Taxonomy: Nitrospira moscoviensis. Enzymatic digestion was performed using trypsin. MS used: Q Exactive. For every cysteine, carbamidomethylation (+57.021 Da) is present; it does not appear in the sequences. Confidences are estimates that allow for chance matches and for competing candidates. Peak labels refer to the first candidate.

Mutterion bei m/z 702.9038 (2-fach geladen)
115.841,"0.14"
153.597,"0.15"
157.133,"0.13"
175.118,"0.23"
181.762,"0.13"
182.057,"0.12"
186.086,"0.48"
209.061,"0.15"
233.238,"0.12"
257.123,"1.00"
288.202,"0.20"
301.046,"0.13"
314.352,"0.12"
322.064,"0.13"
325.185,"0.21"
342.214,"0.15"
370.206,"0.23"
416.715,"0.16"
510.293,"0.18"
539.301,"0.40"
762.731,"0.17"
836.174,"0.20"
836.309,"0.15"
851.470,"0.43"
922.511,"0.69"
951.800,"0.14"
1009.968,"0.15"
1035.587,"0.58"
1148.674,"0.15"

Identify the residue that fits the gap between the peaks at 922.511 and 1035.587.
Peak-to-peak difference 113.076; matches leucine or isoleucine (L/I), residue mass 113.084.

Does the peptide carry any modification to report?
No, there is none to report.

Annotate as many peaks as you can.
y1	175.118
y5	539.301
y8	851.470
y9	922.511
y10	1035.587
y11	1148.674
b2	186.086
b3	257.123
b4	370.206
a4	342.214

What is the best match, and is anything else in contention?
ANALLAAQLHGVAR
Confidence: 0.99

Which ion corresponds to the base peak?
The ion b3 accounts for m/z 257.123: the first 3 residues (ANA), charge 1+.

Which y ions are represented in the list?
y1, y5, y8, y9, y10 and y11.